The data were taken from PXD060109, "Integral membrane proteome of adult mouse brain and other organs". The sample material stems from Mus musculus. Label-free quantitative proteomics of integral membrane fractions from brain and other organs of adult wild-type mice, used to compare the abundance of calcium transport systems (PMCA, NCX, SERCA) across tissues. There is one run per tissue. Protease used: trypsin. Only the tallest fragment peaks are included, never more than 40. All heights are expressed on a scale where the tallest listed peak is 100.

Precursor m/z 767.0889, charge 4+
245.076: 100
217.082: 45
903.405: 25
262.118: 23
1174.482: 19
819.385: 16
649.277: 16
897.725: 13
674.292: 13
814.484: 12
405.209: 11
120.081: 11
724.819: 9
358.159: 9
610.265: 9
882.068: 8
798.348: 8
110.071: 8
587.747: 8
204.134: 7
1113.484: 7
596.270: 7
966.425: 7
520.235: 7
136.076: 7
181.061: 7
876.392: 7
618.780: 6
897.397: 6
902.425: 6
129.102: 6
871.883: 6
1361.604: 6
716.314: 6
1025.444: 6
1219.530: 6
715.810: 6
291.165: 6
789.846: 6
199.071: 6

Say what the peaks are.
{"110.071": "H immonium", "120.081": "F immonium", "129.102": "y_1-H2O", "136.076": "Y immonium", "204.134": "y_2", "217.082": "a_2", "245.076": "b_2", "291.165": "y_3", "358.159": "b_3", "405.209": "y_4", "520.235": "y_5", "610.265": "b_11^2+", "649.277": "y_6", "819.385": "y_8", "902.425": "y_9-CH4SO", "966.425": "y_9", "1113.484": "y_10", "1219.530": "b_11", "1361.604": "y_12"}

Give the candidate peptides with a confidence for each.
DEIPGDNNHNLYGHQTFFM(+15.99)GIEDNSGK - 99%

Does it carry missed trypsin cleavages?
Missed cleavages: none.

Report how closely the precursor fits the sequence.
The m/z should be 767.0887 in theory, so the error is +0.2 ppm.

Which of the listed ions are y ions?
y2, y3, y4, y5, y6, y8, y9, y10 and y12.